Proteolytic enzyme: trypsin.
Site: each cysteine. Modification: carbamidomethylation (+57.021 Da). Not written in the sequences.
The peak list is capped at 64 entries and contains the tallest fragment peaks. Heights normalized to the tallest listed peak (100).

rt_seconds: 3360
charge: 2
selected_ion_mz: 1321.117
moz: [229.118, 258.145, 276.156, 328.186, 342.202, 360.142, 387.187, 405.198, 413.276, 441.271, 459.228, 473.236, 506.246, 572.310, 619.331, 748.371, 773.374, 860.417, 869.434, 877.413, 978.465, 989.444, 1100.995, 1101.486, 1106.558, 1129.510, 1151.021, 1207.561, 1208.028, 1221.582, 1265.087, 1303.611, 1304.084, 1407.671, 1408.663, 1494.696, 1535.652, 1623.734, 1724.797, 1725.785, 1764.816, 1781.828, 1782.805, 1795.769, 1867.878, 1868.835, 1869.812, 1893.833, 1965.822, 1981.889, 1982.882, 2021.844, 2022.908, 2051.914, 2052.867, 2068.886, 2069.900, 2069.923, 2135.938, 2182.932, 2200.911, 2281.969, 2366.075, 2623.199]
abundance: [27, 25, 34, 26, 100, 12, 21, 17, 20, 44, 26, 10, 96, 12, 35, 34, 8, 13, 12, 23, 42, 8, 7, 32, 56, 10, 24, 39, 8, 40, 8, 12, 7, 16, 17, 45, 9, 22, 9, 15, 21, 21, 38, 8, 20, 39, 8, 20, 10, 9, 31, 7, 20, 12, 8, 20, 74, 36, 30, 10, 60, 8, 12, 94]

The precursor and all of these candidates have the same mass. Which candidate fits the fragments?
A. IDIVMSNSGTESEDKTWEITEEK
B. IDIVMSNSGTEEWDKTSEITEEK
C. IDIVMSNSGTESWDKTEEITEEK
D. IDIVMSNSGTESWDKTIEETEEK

Answer: C, IDIVMSNSGTESWDKTEEITEEK.

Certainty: very high, 99%
Ion assignments:
ion	m/z
b(3)	342.20
y(4)	506.25
y(9)	1106.56
y(12)	1494.70
b(4)	441.27
y(8)	978.47
y(10)	1221.58
y(16)	1868.84
y(18)	2069.92
y(5)	619.33
y(6)	748.37
y(2)	276.16
y(17)	1982.88
b(2)	229.12
int(DIVM)	459.23
int(DIV)	328.19
y(2)-H2O	258.15
y(7)	877.41
y(13)	1623.73
y(3)-H2O	387.19
b(16)	1764.82
y(15)	1781.83
b(18)	2022.91
a(4)	413.28
b(17)	1893.83
y(11)+i	1408.66
y(3)	405.20
y(11)	1407.67
b(8)	860.42
b(5)	572.31
b(21)	2366.08
y(18)-H2O	2051.91
int(TEE)	360.14
b(11)-H2O	1129.51
y(19)-H2O	2182.93
b(14)	1535.65
y(14)	1724.80
y(18)-NH3	2052.87
b(7)	773.37
y(19)^2	1101.00